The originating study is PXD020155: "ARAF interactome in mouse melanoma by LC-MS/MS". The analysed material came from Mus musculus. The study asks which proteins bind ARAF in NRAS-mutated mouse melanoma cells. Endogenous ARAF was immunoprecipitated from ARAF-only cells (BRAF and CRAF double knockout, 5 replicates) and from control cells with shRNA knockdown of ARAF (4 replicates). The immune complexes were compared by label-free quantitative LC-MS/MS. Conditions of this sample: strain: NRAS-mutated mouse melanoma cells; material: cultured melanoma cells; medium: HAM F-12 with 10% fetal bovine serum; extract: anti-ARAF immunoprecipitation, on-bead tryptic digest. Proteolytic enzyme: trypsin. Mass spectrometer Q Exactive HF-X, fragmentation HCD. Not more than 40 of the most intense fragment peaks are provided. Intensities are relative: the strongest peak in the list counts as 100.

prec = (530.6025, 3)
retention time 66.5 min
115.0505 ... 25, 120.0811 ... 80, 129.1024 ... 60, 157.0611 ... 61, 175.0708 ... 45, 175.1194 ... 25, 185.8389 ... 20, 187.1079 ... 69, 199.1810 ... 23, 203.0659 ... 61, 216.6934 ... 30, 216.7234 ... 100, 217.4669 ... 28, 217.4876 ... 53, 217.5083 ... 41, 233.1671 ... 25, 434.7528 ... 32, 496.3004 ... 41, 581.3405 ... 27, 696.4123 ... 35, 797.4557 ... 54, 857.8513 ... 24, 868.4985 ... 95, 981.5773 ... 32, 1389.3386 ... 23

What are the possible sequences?
SDGSDFLATSLHAIR (confident)

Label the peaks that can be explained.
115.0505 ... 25 [?], 120.0811 ... 80 [Imm-F], 129.1024 ... 60 [?], 157.0611 ... 61 [?], 175.0708 ... 45 [a2], 175.1194 ... 25 [y1], 185.8389 ... 20 [?], 187.1079 ... 69 [?], 199.1810 ... 23 [?], 203.0659 ... 61 [b2], 216.6934 ... 30 [?], 216.7234 ... 100 [?], 217.4669 ... 28 [?], 217.4876 ... 53 [?], 217.5083 ... 41 [?], 233.1671 ... 25 [?], 434.7528 ... 32 [y8²⁺], 496.3004 ... 41 [y4], 581.3405 ... 27 [?], 696.4123 ... 35 [y6], 797.4557 ... 54 [y7], 857.8513 ... 24 [?], 868.4985 ... 95 [y8], 981.5773 ... 32 [y9], 1389.3386 ... 23 [?]

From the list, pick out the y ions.
y1, y4, y6, y7, y8 and y9.

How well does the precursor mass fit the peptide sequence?
Calculated m/z 530.6021 implies an error of +0.7 ppm.